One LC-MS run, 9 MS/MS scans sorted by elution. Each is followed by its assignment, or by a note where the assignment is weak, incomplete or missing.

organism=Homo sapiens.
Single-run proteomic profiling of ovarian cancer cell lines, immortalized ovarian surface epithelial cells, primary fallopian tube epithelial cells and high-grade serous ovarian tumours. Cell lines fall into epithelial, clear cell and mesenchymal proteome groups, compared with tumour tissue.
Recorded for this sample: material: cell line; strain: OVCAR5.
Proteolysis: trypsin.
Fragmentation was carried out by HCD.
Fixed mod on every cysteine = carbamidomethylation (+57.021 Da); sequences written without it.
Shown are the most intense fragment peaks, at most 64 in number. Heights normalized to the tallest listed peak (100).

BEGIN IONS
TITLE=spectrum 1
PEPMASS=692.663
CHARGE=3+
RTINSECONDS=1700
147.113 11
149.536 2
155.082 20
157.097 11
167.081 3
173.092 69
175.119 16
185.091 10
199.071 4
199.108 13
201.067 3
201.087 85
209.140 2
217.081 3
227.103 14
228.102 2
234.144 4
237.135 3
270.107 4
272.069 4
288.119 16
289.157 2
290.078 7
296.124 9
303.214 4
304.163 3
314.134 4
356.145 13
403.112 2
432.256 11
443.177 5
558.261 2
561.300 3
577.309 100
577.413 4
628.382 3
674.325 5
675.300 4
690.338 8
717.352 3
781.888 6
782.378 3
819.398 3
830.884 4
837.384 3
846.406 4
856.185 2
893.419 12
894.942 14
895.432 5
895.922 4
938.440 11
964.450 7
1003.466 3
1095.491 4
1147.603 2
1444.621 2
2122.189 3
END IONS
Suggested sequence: AESPEEVACRKEEEERK
ID confidence: near certain, 99%
Runners-up: none found
Chemical formula: C83H138N26O34S; Calculated monoisotopic mass: 2074.9589 Da; Bonds covered: 10 of 16; Source protein: E3 ubiquitin-protein ligase HUWE1 (HUWE1, Q7Z6Z7); Position in protein: 1393-1409
Fragment matches: 147.113 (y1); 303.214 (y2); 432.256 (y3); 561.300 (y4); 690.338 (y5); 717.352 (y11(2+)); 781.888 (y12(2+)); 846.406 (y13(2+)); 894.942 (y14(2+)); 938.440 (y15(2+)); 201.087 (b2); 288.119 (b3); 270.107 (b3-18); 173.092 (a2); 157.097 (int SP-28); 167.081 (int SP-18); 185.091 (int SP); 199.071 (int ES-18); 199.108 (int PE-28); 217.081 (int ES); 227.103 (int PE); 296.124 (int ESP-18); 314.134 (int ESP); 356.145 (int PEE); 443.177 (int ESPE)

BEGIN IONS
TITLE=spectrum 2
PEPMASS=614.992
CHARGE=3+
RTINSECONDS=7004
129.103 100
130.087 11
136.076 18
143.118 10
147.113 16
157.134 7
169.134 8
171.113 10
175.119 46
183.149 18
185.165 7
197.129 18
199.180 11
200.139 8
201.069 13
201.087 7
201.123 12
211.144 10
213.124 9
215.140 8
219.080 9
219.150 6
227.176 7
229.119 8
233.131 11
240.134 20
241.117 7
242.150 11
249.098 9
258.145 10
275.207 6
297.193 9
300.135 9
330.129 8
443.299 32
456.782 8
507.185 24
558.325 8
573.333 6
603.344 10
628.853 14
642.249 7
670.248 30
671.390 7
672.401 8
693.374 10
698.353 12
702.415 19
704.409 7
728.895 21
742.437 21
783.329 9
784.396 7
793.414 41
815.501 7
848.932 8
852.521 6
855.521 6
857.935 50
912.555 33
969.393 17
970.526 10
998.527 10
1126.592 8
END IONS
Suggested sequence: KEEAEIQAELERLER
ID confidence: very likely, 90%
Runners-up: none found
Chemical formula: C77H131N23O29; Calculated monoisotopic mass: 1841.9483 Da; Bonds covered: 6 of 14
Fragment matches: 175.119 (y1); 628.853 (y10(2+)); 693.374 (y11(2+)); 728.895 (y12(2+)); 793.414 (y13(2+)); 857.935 (y14(2+)); 258.145 (b2); 998.527 (y8-17); 1126.592 (y9-17); 848.932 (y14-18(2+)); 240.134 (b2-18); 241.117 (b2-17); 330.129 (int EEA)

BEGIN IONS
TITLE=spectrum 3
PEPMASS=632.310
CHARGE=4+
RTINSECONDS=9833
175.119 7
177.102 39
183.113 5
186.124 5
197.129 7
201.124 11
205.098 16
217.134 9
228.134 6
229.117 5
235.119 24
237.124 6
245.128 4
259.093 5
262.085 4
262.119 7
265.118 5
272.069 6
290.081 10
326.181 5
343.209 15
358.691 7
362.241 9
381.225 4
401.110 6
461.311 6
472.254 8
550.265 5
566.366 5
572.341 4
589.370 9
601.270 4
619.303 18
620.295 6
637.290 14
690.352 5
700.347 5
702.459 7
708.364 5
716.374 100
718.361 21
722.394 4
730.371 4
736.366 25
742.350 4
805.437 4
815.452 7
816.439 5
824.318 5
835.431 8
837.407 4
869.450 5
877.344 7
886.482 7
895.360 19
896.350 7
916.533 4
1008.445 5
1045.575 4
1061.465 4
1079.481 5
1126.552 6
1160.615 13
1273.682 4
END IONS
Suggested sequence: HPSVESVVQCEIDEDVIQVSKK with an M+1 precursor
ID confidence: toss-up, 50%
Runners-up: HPSVESVVQ(+0.98)CEIDEDVIQVSKK (toss-up, 40%)
Either deamidation, or the instrument picked a heavier isotope.
Source protein: Spermidine synthase (SRM, P19623); Position in protein: 114-135
Fragment matches, assuming the first: 362.241 (y3); 461.311 (y4); 589.370 (y5); 197.129 (y5(3+)); 702.459 (y6); 916.533 (y8); 1045.575 (y9); 1160.615 (y10); 1273.682 (y11); 235.119 (b2); 550.265 (b5); 637.290 (b6); 736.366 (b7); 835.431 (b8); 572.341 (y5-17); 837.407 (y14-17(2+)); 718.361 (b7-18)

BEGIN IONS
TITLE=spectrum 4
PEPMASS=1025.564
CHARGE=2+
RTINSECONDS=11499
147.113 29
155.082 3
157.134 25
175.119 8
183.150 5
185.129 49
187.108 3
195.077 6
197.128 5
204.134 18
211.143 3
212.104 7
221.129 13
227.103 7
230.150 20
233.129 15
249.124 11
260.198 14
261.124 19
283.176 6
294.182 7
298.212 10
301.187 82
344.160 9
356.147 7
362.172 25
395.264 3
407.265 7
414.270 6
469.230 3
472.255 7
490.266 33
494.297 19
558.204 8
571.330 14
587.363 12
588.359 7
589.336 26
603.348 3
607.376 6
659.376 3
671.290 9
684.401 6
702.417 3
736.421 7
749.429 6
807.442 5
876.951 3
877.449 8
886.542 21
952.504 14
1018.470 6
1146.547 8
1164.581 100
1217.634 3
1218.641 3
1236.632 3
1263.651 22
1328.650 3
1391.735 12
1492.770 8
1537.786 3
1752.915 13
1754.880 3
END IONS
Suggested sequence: AILPYTKVPDTDEISFLK
ID confidence: near certain, 99%
Runners-up: none found
Chemical formula: C96H152N20O29; Calculated monoisotopic mass: 2049.1034 Da; Bonds covered: 14 of 17; Source protein: Ras GTPase-activating protein 1 (RASA1, P20936); Position in protein: 286-303
Fragment matches: 147.113 (y1); 260.198 (y2); 407.265 (y3); 494.297 (y4); 607.376 (y5); 736.421 (y6); 952.504 (y8); 1164.581 (y10); 1263.651 (y11); 1391.735 (y12); 1492.770 (y13); 1752.915 (y15); 876.951 (y15(2+)); 185.129 (b2); 298.212 (b3); 395.264 (b4); 659.376 (b6); 886.542 (b8); 1146.547 (y10-18); 157.134 (a2); 183.150 (int LP-28); 197.128 (int VP); 211.143 (int LP); 230.150 (int TK); 233.129 (int PY-28); 261.124 (int PY); 344.160 (int PYT-18); 362.172 (int PYT); 490.266 (int PYTK); 558.204 (int PDTDE); 589.336 (int PYTKV); 671.290 (int PDTDEI)

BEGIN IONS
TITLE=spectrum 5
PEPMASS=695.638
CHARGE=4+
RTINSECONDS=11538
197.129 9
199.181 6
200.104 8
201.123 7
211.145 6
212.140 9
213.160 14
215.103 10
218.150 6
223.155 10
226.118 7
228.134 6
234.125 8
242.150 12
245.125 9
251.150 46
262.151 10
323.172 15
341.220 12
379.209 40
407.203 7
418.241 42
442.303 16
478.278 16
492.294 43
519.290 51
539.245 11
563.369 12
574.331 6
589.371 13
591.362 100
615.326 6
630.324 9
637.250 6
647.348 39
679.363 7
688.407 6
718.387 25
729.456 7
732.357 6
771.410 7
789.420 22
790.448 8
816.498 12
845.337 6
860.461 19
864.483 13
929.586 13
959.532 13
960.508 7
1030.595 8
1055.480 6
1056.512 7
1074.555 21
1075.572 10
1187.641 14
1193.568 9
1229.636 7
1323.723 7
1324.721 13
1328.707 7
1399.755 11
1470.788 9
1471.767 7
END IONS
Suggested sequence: LHQLVPPQTDVLLHIDVAAAQTGVSR with an M+1 precursor
ID confidence: very likely, 85%
Runners-up: LHQLVPPQ(+0.98)TDVLLHIDVAAAQTGVSR (long shot, 5%)
Either deamidation, or the instrument picked a heavier isotope.
Chemical formula: C123H204N36O37; Calculated monoisotopic mass: 2777.5188 Da; Bonds covered: 14 of 25; Source protein: Dol-P-Man:Man(7)GlcNAc(2)-PP-Dol alpha-1,6-mannosyltransferase (ALG12, Q9BV10); Position in protein: 379-404
Fragment matches, assuming the first: 262.151 (y2); 418.241 (y4); 519.290 (y5); 647.348 (y6); 718.387 (y7); 789.420 (y8); 860.461 (y9); 959.532 (y10); 1074.555 (y11); 1187.641 (y12); 251.150 (b2); 379.209 (b3); 492.294 (b4); 591.362 (b5); 245.125 (y2-17); 630.324 (y6-17); 771.410 (y8-18); 574.331 (b5-17); 223.155 (a2); 563.369 (a5); 197.129 (int VP); 200.104 (int AQ); 213.160 (int LV); 215.103 (int DV); 226.118 (int PQ); 242.150 (int QL); 323.172 (int PPQ); 341.220 (int QLV); 478.278 (int HQLV); 539.245 (int PPQTD)
Likely co-fragmented peptide: HKPAFTEEDVLNIFPVVK (3+), giving 442.303 (y4); 589.371 (y5); 816.498 (y7); 929.586 (y8); 1055.480 (b9)

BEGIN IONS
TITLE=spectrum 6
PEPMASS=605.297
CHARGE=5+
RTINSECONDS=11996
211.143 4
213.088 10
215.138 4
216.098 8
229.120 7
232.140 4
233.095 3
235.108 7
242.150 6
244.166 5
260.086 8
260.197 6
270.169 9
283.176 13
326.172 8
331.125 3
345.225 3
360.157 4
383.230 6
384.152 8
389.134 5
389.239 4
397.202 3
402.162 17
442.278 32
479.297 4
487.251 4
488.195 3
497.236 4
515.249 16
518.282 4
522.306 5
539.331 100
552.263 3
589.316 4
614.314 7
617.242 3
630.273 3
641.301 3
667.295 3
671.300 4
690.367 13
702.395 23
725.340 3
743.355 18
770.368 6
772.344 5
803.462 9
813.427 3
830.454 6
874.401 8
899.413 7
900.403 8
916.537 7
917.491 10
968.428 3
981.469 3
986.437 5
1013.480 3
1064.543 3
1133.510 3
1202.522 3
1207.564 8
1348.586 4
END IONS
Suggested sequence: SGDAAIVEMVPGKPMCVESFSQYPPLGR
ID confidence: near certain, 99%
Runners-up: none found
Chemical formula: C132H208N34O41S3; Calculated monoisotopic mass: 3021.4398 Da; Bonds covered: 16 of 27; Source protein: Elongation factor 1-alpha 2 (EEF1A2, Q05639); Position in protein: 396-423
Fragment matches: 232.140 (y2); 345.225 (y3); 442.278 (y4); 539.331 (y5); 270.169 (y5(2+)); 702.395 (y6); 830.454 (y7); 917.491 (y8); 1064.543 (y9); 770.368 (y13(2+)); 260.086 (b3); 331.125 (b4); 402.162 (b5); 515.249 (b6); 614.314 (b7); 743.355 (b8); 874.401 (b9); 522.306 (y5-17); 813.427 (y7-17); 384.152 (b5-18); 497.236 (b6-18); 725.340 (b8-18); 487.251 (a6); 211.143 (int PL); 216.098 (int SQ); 229.120 (int VE); 235.108 (int SF); 283.176 (int PGK); 360.157 (int VEM); 389.134 (int PMC); 617.242 (int PMCVE); 671.300 (int PGKPMC)

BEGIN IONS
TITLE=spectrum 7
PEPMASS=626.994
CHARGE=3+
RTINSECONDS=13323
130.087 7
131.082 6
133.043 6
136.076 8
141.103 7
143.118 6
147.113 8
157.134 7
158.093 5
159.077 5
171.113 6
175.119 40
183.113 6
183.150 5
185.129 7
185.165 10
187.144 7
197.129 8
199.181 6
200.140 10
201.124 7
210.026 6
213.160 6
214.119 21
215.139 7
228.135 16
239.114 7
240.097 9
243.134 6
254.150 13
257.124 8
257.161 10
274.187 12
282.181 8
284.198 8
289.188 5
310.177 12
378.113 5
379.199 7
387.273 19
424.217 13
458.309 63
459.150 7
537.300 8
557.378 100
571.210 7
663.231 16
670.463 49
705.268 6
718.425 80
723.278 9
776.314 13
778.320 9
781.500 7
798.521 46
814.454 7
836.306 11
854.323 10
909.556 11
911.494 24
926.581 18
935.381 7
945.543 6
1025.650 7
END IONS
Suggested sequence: GTLCSM(+15.99)GMVQQLVALVR
ID confidence: very likely, 90%
Runners-up: GTLCSMGM(+15.99)VQQLVALVR (long shot, 5%)
These differ only in where the modification sits.
Chemical formula: C78H139N23O24S3; Calculated monoisotopic mass: 1877.9525 Da; Bonds covered: 11 of 16; Source protein: Hsp70-binding protein 1 (HSPBP1, Q9NZL4); Position in protein: 266-282
Fragment matches, assuming the first: 175.119 (y1); 274.187 (y2); 387.273 (y3); 458.309 (y4); 557.378 (y5); 670.463 (y6); 798.521 (y7); 926.581 (y8); 1025.650 (y9); 159.077 (b2); 723.278 (b7); 854.323 (b8); 158.093 (y1-17); 257.161 (y2-17); 781.500 (y7-17); 909.556 (y8-17); 254.150 (b3-18); 705.268 (b7-18); 836.306 (b8-18); 935.381 (b9-18); 131.082 (a2); 143.118 (int VA-28); 157.134 (int AL-28); 171.113 (int VA); 185.129 (int AL); 185.165 (int LV-28); 187.144 (int TL-28); 197.129 (int TL-18); 200.140 (int VQ-28); 213.160 (int LV); 215.139 (int TL); 228.135 (int VQ); 257.124 (int QQ); 284.198 (int LVA); 133.043 (immonium C(cam))

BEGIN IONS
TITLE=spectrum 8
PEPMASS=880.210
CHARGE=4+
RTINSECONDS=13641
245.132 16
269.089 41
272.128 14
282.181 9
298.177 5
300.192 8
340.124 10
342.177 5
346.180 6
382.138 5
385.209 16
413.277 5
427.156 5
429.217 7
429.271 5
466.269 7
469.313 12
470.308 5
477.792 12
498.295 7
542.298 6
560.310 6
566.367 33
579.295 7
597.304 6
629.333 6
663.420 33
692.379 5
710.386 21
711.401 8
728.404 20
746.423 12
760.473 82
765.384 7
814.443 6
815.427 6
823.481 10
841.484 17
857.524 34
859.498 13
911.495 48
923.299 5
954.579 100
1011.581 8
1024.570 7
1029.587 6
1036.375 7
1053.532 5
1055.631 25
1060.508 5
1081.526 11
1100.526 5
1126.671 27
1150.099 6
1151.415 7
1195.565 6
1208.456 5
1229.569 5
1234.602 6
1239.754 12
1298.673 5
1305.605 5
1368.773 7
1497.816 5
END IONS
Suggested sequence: IMTTLSVLLGVDLGSM(+15.99)DEEEEIATPPPPPPPKK
ID confidence: near certain, 99%
Runners-up: none found
Chemical formula: C156H257N35O52S2; Calculated monoisotopic mass: 3516.7983 Da; Bonds covered: 19 of 32; Source protein: Stress-induced-phosphoprotein 1 (STIP1, P31948); Position in protein: 175-207
Fragment matches: 469.313 (y4); 566.367 (y5); 663.420 (y6); 760.473 (y7); 857.524 (y8); 429.271 (y8(2+)); 954.579 (y9); 477.792 (y9(2+)); 1055.631 (y10); 1126.671 (y11); 1239.754 (y12); 1368.773 (y13); 1497.816 (y14); 1081.526 (y20(2+)); 1195.565 (y22(2+)); 245.132 (b2); 346.180 (b3); 560.310 (b5); 746.423 (b7); 859.498 (b8); 1029.587 (b10); 429.217 (b4-18); 542.298 (b5-18); 629.333 (b6-18); 728.404 (b7-18); 841.484 (b8-18); 1011.581 (b10-18); 282.181 (int LSV-18); 300.192 (int LSV); 385.209 (int LGVD); 413.277 (int LSVL)

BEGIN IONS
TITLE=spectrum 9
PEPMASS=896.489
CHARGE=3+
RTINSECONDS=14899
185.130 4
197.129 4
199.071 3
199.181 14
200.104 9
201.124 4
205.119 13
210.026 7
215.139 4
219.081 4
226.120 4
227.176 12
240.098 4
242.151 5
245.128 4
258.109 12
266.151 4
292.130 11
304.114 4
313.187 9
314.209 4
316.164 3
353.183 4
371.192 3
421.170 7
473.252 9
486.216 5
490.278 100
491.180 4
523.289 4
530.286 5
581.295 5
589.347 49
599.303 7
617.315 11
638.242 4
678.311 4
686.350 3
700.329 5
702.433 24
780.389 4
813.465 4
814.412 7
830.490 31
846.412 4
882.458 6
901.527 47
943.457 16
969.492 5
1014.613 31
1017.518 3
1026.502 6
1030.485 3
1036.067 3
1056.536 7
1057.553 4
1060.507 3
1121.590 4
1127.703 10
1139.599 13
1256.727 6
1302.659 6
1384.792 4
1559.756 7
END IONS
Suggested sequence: LLSTDSPPASGLYQEILAQLVPFAR with an M+1 precursor
ID confidence: very likely, 90%
Runners-up: none found
Chemical formula: C123H196N30O37; Calculated monoisotopic mass: 2685.4378 Da; Bonds covered: 17 of 24; Source protein: Nucleolar pre-ribosomal-associated protein 1 (URB1, O60287); Position in protein: 1310-1334
Fragment matches: 490.278 (y4); 589.347 (y5); 702.433 (y6); 830.490 (y7); 901.527 (y8); 1014.613 (y9); 1127.703 (y10); 1256.727 (y11); 1384.792 (y12); 227.176 (b2); 314.209 (b3); 530.286 (b5); 617.315 (b6); 882.458 (b9); 969.492 (b10); 1026.502 (b11); 1139.599 (b12); 1302.659 (b13); 1559.756 (b15); 473.252 (y4-17); 813.465 (y7-17); 599.303 (b6-18); 1121.590 (b12-18); 199.181 (a2); 185.130 (int LA); 197.129 (int VP); 200.104 (int AQ); 201.124 (int LS); 240.098 (int QE-18); 242.151 (int QL); 245.128 (int PF); 258.109 (int QE); 266.151 (int PPA); 292.130 (int YQ); 304.114 (int STD); 313.187 (int LAQ); 316.164 (int PFA); 353.183 (int SPPA); 371.192 (int QEI); 421.170 (int YQE); 523.289 (int PPASGL)